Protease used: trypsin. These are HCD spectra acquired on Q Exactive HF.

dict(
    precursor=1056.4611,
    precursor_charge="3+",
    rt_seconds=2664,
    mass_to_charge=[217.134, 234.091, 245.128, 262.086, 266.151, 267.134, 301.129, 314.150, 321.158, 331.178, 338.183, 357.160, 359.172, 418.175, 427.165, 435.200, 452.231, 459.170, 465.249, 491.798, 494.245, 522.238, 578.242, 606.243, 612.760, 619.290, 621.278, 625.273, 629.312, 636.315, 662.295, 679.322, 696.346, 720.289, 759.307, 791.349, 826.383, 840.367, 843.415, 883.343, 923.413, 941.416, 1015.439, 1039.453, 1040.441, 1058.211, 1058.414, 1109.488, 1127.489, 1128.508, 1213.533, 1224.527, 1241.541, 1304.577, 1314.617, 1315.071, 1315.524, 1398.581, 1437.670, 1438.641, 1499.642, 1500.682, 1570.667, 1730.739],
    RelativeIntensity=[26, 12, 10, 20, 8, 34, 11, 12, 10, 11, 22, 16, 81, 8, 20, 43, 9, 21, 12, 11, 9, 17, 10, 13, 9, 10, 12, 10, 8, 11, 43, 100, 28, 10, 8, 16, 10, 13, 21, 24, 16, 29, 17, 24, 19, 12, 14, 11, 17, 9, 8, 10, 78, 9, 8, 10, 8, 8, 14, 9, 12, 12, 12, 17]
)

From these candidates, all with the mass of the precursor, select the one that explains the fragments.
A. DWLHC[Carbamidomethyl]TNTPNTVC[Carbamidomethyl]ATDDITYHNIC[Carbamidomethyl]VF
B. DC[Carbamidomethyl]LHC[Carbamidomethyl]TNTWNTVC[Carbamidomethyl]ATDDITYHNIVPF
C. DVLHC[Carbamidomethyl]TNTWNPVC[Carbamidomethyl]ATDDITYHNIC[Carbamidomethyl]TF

Option C: DVLHC[Carbamidomethyl]TNTWNPVC[Carbamidomethyl]ATDDITYHNIC[Carbamidomethyl]TF. Matched b and y ions per candidate: 0 for A, 0 for B and 15 for C.

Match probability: 99%
Ion assignments: {"y2": 267.134, "int. PVC[Carbamidomethyl]": 357.160, "y3": 427.165, "b4": 465.249, "y4-H2O": 522.238, "b10-NH3++": 612.760, "b10++": 621.278, "b5": 625.273, "y6": 791.349, "b7": 840.367, "b8-H2O": 923.413, "b8": 941.416, "b9-H2O": 1109.488, "b9": 1127.489, "b10-NH3": 1224.527, "b10": 1241.541, "y11": 1398.581, "b12": 1437.670, "y12": 1499.642, "y13": 1570.667, "y14": 1730.739}